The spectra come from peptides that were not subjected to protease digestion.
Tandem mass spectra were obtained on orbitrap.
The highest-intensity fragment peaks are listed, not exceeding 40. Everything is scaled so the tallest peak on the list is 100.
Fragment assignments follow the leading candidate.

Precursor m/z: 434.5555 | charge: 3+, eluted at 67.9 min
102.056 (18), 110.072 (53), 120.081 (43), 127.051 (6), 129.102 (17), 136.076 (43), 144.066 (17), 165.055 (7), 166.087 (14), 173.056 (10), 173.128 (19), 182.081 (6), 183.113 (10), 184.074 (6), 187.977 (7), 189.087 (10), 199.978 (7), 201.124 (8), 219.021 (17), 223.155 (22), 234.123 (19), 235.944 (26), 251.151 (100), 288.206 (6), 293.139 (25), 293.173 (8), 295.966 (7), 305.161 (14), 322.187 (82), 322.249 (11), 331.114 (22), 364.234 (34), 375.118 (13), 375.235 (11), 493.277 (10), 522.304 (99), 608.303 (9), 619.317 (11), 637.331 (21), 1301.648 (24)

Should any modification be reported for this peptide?
None to report.

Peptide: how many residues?
11 residues.

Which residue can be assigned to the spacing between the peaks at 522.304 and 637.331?
The interval measures 115.027 and matches aspartate (D), residue mass 115.027.

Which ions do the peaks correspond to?
166.087 y1 +F
322.187 y2 +R
522.304 y4 +SI
637.331 y5 +D
251.151 b2 +LH
364.234 b3 +I
493.277 b4 +E
608.303 b5 +D
305.161 y2-NH3
619.317 y5-H2O
223.155 a2
1301.648 precursor
173.056 internal DG
173.128 internal SI-CO
183.113 internal SI-H2O
201.124 internal SI
102.056 imm E
110.072 imm H
120.081 imm F

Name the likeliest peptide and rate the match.
LHIEDGDSIRF
Posterior probability: 0.99

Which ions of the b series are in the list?
b2, b3, b4 and b5.